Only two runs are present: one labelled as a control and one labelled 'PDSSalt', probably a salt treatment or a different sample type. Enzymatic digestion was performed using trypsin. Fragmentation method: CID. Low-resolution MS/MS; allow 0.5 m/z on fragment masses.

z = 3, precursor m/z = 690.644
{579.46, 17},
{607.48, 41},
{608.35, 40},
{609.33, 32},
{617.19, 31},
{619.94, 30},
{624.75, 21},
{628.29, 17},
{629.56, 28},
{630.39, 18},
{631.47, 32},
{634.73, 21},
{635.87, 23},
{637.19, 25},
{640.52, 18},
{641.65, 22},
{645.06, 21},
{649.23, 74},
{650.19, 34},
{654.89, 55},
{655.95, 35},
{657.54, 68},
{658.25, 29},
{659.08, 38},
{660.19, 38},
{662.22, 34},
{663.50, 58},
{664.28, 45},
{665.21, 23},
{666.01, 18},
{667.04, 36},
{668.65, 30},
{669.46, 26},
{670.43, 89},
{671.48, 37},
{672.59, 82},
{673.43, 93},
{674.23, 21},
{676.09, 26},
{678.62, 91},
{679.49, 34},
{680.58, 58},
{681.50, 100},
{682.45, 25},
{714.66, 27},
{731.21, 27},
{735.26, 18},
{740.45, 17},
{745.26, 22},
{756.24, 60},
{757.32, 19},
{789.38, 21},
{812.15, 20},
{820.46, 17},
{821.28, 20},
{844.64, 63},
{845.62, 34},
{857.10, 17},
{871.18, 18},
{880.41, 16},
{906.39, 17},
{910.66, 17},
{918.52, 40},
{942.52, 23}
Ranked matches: {"ASGQGSNEPDANWFDLFSK": "probable"}
Modified residues: none | Chemical formula: C91H128N24O32 | Share of listed intensity explained: 10% | Cleavages seen: 3 of 18 | Measured neutral mass: 2068.910 Da | Stretches of unproven order: A1-E8, P9-N12, F14-K19
Matched peaks: 670.43 y11(2+), 756.24 y6, 731.21 b8 or b14(2+), 942.52 y7, 757.32 y6 iso1